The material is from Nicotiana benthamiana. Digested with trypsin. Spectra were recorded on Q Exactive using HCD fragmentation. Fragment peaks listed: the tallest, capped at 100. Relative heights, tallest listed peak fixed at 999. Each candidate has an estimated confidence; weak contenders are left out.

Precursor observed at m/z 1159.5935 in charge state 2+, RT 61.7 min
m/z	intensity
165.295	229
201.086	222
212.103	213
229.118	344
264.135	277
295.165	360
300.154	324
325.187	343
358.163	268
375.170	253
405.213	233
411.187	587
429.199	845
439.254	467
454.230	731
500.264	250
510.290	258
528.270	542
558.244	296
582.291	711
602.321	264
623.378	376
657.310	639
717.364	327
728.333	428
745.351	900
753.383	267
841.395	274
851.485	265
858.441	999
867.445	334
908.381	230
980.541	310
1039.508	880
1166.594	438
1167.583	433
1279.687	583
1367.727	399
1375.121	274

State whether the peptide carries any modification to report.
No, none.

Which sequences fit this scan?
1. EAVEVEPILDALPNLEQYIY, probability 0.99

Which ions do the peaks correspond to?
295.165	y2
1039.508	y8
201.086	b2
300.154	b3
429.199	b4
528.270	b5
657.310	b6
867.445	b8
980.541	b9
1166.594	b11
1279.687	b12
411.187	b4-H2O
325.187	internal LPN
358.163	internal EVE
405.213	internal QYI
439.254	internal VEPI
454.230	internal PNLE
510.290	internal PILDA
582.291	internal PNLEQ
623.378	internal PILDAL
745.351	internal PNLEQY

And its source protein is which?
Chloroplast stem-loop binding protein of 41 kDa b, chloroplastic (LOC104229826, A0A1U7X1U7, Nicotiana sylvestris), residues 141 to 160; the same sequence is also encoded elsewhere (other genes: 1).